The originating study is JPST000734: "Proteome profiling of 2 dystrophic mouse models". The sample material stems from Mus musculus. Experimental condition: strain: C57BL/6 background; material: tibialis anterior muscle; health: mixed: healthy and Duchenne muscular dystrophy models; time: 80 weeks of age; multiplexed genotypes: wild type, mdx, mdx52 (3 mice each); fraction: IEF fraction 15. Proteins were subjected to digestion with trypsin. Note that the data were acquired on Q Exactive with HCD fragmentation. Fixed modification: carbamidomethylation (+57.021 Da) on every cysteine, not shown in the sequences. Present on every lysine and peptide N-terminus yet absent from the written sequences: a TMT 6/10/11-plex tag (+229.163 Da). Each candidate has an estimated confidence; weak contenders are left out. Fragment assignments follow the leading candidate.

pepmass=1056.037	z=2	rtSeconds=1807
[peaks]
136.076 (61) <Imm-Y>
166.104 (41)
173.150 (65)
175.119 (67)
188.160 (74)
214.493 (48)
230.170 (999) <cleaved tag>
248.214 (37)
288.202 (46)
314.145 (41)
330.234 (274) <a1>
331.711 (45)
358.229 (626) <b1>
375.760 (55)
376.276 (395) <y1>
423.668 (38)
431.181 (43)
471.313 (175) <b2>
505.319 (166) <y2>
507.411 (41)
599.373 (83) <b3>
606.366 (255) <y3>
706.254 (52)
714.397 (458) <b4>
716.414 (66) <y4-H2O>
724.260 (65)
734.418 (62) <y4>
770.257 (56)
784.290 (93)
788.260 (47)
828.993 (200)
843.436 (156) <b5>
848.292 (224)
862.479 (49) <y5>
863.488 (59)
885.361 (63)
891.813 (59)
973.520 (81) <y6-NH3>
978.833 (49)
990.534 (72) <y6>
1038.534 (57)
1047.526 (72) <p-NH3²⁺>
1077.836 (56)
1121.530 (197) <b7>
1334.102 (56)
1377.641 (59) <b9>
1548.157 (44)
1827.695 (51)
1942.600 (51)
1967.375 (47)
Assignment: QLQDEYDQQQTEK
Est. probability: 99%
Not ruled out: none found
Modifications: only the fixed ones; Formula: C84[13C]8H145N21[15N]2O33; Intensity explained: 69%; Bonds covered: 11 of 12; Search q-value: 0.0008; Protein: Rabenosyn-5 (Rbsn, Q80Y56); Precursor neutral mass: 2110.059 Da; Order not shown by the fragments: Y6-D7